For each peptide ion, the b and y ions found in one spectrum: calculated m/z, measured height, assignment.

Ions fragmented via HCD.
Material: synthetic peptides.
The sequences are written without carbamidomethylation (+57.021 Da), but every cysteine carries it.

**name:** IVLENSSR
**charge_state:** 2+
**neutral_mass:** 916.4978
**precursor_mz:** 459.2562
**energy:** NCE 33
        n   peak_mz    Height Annotation
        1   175.119         8       y1+
        2   213.160        22       b2+
        3   262.151         1       y2+
        4   326.244         1       b3+
        5   349.183         3       y3+
        6   353.180         1      y6++
        7   463.226        18       y4+
        8   592.269        26       y5+
        9   705.353       100       y6+
       10   804.421        19       y7+

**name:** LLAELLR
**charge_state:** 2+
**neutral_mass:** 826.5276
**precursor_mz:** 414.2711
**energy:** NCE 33
        n   peak_mz    Height Annotation
        1   175.119        18       y1+
        2   227.175        15       b2+
        3   288.203         4       y2+
        4   298.213         1       b3+
        5   401.287        16       y3+
        6   427.255         2       b4+
        7   530.330        16       y4+
        8   601.367       100       y5+
        9   714.451        26       y6+

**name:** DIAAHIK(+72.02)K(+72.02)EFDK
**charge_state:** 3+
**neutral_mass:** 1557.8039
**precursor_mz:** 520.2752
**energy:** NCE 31
        n   peak_mz    Height Annotation
        1   147.113        21       y1+
        2   229.118        29       b2+
        3   262.140        16       y2+
        4   300.155         2       b3+
        5   311.171         1      b6++
        6   369.687         1      y5++
        7   409.208         9       y3+
        8   469.745         1      y6++
        9   508.251         1       b5+
       10   511.287         4      b8++
       11   526.287         1      y7++
       12   538.251         6       y4+
       13   575.809         1      b9++
       14   594.817        57      y8++
       15   621.336         3       b6+
       16   630.335        30      y9++
       17   649.343         2     b10++
       18   665.854       100     y10++
       19   738.367        15       y5+
       20   821.452         2       b7+
       21   938.483        23       y6+
       22  1051.567        21       y7+
       23  1188.626         2       y8+

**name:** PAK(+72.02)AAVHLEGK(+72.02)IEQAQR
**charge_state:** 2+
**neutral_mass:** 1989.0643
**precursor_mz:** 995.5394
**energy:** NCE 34
        n   peak_mz    Height Annotation
        1   169.097         4       b2+
        2   175.119        18       y1+
        3   369.213        46       b3+
        4   374.215         5       y3+
        5   440.250        30       b4+
        6   502.273        10       y4+
        7   511.287        42       b5+
        8   610.356        16       b6+
        9   631.316        12       y5+
       10   690.865        12     y11++
       11   744.400         9       y6+
       12   747.415        22       b7+
       13   811.436         6     y14++
       14   860.499        11       b8+
       15   911.495        11     y15++
       16   947.013         4     y16++
       17   989.541        10       b9+
       18  1001.537        32       y8+
       19  1130.580        48       y9+
       20  1243.664        49      y10+
       21  1246.679         6      b11+
       22  1380.723       100      y11+
       23  1479.791        22      y12+
       24  1550.828        27      y13+
       25  1621.866        14      y14+

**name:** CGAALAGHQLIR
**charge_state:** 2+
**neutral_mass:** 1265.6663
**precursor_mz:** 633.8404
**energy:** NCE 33
        n   peak_mz    Height Annotation
        1   175.119        15       y1+
        2   218.059        27       b2+
        3   288.203         5       y2+
        4   289.096        80       b3+
        5   360.134        33       b4+
        6   362.217         3      y6++
        7   397.735         4      y7++
        8   401.287         5       y3+
        9   454.277         7      y8++
       10   473.218         7       b5+
       11   489.796         8      y9++
       12   525.314         5     y10++
       13   529.346        11       y4+
       14   544.255         3       b6+
       15   553.825         4     y11++
       16   666.405        13       y5+
       17   723.426        57       y6+
       18   738.335         2       b8+
       19   794.463       100       y7+
       20   866.394         2       b9+
       21   907.547        51       y8+
       22   978.584        42       y9+
       23   979.478         3      b10+
       24  1049.621        13      y10+
       25  1092.562         3      b11+
       26  1106.643         9      y11+

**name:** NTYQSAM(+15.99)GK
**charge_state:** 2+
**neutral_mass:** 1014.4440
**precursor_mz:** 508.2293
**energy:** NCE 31
        n   peak_mz    Height Annotation
        1   147.113         2       y1+
        2   204.134        14       y2+
        3   216.098        32       b2+
        4   319.152         1      y6++
        5   351.170        11       y3+
        6   379.161         4       b3+
        7   400.684         4      y7++
        8   422.207        12       y4+
        9   509.239       100       y5+
       10   637.297        32       y6+
       11   800.361        33       y7+

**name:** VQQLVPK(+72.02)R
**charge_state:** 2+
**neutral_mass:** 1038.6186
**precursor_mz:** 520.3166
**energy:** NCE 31
        n   peak_mz    Height Annotation
        1   175.119        17       y1+
        2   228.134        62       b2+
        3   286.182         1      y4++
        4   356.193        27       b3+
        5   375.235         2       y2+
        6   469.277        11       b4+
        7   472.288       100       y3+
        8   568.345         2       b5+
        9   571.356        56       y4+
       10   684.440        47       y5+
       11   812.499        94       y6+
       12   940.557         1       y7+

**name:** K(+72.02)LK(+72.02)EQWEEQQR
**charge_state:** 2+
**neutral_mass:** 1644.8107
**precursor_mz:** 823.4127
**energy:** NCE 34
        n   peak_mz    Height Annotation
        1   175.119       100       y1+
        2   303.178        11       y2+
        3   479.256         9      b6++
        4   514.324        24       b3+
        5   560.279        10       y4+
        6   608.298        11      b8++
        7   875.401        25       y6+
        8  1132.502        29       y8+
        9  1332.618        41       y9+
       10  1445.702        15      y10+

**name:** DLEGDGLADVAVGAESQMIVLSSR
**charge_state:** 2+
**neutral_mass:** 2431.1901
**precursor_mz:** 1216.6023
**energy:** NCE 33
        n   peak_mz    Height Annotation
        1   175.119        28       y1+
        2   229.118        19       b2+
        3   262.151        13       y2+
        4   349.183        38       y3+
        5   358.161        14       b3+
        6   415.182        10       b4+
        7   462.267        43       y4+
        8   561.336        38       y5+
        9   674.420         9       y6+
       10   700.315        16       b7+
       11   805.460         8       y7+
       12   933.519        10       y8+
       13  1020.551        25       y9+
       14  1149.593        19      y10+
       15  1220.630        23      y11+
       16  1277.652       100      y12+
       17  1376.720        42      y13+
       18  1447.757        66      y14+
       19  1546.826        11      y15+
       20  1661.853        13      y16+
       21  1732.890        14      y17+

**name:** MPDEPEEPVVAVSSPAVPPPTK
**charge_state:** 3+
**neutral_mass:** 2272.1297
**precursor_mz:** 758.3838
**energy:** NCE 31
        n   peak_mz    Height Annotation
        1   147.113        15       y1+
        2   173.110         1      y3++
        3   248.160         1       y2+
        4   345.213         6       y3+
        5   403.742         7      y8++
        6   442.266        20       y4+
        7   473.170         3       b4+
        8   539.319       100       y5+
        9   625.361         1     y13++
       10   638.387         4       y6+
       11   699.265         4       b6+
       12   709.424         1       y7+
       13   806.477        27       y8+
       14   828.308        17       b7+
       15   893.509         4       y9+
       16   925.361         2       b8+
       17   980.541        24      y10+
       18  1024.429        24       b9+
       19  1079.609         5      y11+
       20  1123.498        10      b10+
       21  1150.647         2      y12+
       22  1194.535        13      b11+
       23  1293.603         2      b12+
       24  1467.667         1      b14+

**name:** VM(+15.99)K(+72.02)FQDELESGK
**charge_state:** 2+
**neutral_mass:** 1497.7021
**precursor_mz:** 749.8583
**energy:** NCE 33
        n   peak_mz    Height Annotation
        1   147.113        25       y1+
        2   204.134        22       y2+
        3   247.111        43       b2+
        4   291.166        58       y3+
        5   420.209        30       y4+
        6   447.227        44       b3+
        7   533.293        31       y5+
        8   594.296         7       b4+
        9   626.806         8     y10++
       10   648.295         4     b10++
       11   662.336        24       y6+
       12   676.806         3     b11++
       13   700.324        12     y11++
       14   777.362        37       y7+
       15   905.421        54       y8+
       16  1052.490       100       y9+
       17  1208.550         4       b9+
       18  1252.606        94      y10+

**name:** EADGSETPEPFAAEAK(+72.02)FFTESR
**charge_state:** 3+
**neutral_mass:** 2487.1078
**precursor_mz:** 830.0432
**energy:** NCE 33
        n   peak_mz    Height Annotation
        1   175.119        12       y1+
        2   201.087        12       b2+
        3   262.151        36       y2+
        4   316.114         2       b3+
        5   373.135         2       b4+
        6   391.194        16       y3+
        7   460.167         4       b5+
        8   492.241        37       y4+
        9   493.751         3      y7++
       10   589.210         6       b6+
       11   639.310        59       y5+
       12   690.258        18       b7+
       13   786.378       100       y6+
       14   786.888         8     y13++
       15   787.310         3       b8+
       16   916.353        27       b9+
       17   986.494        50       y7+
       18  1057.531        55       y8+
       19  1160.474         7      b11+
       20  1186.574        34       y9+
       21  1231.511         6      b12+
       22  1257.611        27      y10+
       23  1302.548         2      b13+
       24  1328.648        19      y11+
       25  1431.591         2      b14+
       26  1475.717         5      y12+
       27  1502.628         2      b15+
       28  1572.769        10      y13+